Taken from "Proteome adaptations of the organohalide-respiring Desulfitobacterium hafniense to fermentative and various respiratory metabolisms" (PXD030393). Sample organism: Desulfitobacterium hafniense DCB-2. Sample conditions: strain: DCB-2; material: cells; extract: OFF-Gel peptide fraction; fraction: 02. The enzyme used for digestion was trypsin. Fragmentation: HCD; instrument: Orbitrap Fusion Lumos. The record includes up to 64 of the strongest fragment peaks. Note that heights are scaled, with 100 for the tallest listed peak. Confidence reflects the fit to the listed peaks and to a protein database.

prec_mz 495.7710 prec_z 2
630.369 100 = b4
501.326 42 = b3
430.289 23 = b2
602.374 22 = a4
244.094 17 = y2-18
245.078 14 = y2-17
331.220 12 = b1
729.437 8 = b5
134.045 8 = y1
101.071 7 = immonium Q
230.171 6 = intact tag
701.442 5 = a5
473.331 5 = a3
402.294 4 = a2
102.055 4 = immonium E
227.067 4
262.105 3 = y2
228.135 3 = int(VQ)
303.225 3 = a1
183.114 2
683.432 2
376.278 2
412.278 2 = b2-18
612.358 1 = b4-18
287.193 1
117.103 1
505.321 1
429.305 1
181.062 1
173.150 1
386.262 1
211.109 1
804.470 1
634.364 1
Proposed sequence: (tmt)-TVAEVQD [confident, 99%]
Modifications: a TMT 6/10/11-plex tag on the N-terminus; Calculated mass: 989.5232 Da; Precursor mass error: +4.3 ppm; Matched intensity: 93%; Bond coverage: 6 of 6; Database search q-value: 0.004; Protein: Peptidoglycan-binding LysM (Dhaf_2242, B8FSR2); Protein positions: 255-261; Organism: Desulfitobacterium hafniense; Observed mass: 989.527 Da; Cleavage: one end was not made by the enzyme